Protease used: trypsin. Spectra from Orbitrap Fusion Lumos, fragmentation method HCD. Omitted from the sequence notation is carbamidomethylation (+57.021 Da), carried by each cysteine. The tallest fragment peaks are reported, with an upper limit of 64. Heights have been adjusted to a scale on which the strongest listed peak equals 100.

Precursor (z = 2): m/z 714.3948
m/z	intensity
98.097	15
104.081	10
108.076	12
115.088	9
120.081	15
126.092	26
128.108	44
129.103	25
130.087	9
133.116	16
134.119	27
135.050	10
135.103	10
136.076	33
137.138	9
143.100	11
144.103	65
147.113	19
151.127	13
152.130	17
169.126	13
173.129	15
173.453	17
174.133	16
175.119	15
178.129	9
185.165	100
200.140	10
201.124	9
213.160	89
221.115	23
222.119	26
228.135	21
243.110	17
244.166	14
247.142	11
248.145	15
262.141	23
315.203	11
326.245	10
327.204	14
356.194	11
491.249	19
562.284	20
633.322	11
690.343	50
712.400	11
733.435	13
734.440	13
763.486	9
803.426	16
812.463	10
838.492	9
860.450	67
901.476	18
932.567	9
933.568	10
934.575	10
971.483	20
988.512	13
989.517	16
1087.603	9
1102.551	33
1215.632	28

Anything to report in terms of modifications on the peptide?
No, there is none to report.

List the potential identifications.
1) IVINQGLGAATQDK (prob. 99%)

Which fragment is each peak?
129.103 y1-H2O, 130.087 y1-NH3, 147.113 y1, 185.165 a2, 200.140 internal IN-CO, 213.160 b2, 228.135 internal IN, 243.110 internal NQ, 262.141 y2, 326.245 b3, 327.204 internal VIN, 356.194 internal INQ, 491.249 y4, 562.284 y5, 633.322 y6, 690.343 y7, 803.426 y8, 860.450 y9, 971.483 y10-NH3, 988.512 y10, 989.517 y10 isotope, 1102.551 y11, 1215.632 y12

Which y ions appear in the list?
y1, y2, y4, y5, y6, y7, y8, y9, y10, y11 and y12.

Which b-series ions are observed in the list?
b2 and b3.

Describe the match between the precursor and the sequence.
The computed m/z is 714.3963; the error is therefore -2.1 ppm.